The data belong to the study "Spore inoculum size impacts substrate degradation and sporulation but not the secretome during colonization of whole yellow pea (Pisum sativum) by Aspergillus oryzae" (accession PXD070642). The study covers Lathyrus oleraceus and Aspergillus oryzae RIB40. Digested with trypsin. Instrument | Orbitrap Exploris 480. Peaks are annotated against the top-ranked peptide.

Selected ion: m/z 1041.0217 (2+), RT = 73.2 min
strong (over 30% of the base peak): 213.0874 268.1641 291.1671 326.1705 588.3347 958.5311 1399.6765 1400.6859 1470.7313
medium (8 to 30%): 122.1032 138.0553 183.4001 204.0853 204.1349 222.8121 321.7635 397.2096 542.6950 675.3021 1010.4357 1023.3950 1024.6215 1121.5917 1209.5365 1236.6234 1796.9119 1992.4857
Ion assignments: 204.13 y2, 213.09 int PD, 268.16 b3-H2O, 291.17 y3, 326.17 int LPD, 397.21 int PDLA, 588.33 y6, 675.30 int PDLAYD, 958.53 y10, 1121.59 y11, 1236.62 y12, 1399.68 y13, 1400.69 y13 isotope, 1470.73 y14
Likeliest peptide: ATLPDLAYDYGALEPSISGK [90%]
Mods: none
Molecular formula: C94H145N21O32
Precursor mass error: -3.7 ppm
Explained intensity: 67%
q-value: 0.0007
From protein: Superoxide dismutase (AO090003001062, Q2UJV1)
Organism: Aspergillus oryzae
Order taken from the database: A1-L6, G11-E14, P15-I17, G19-K20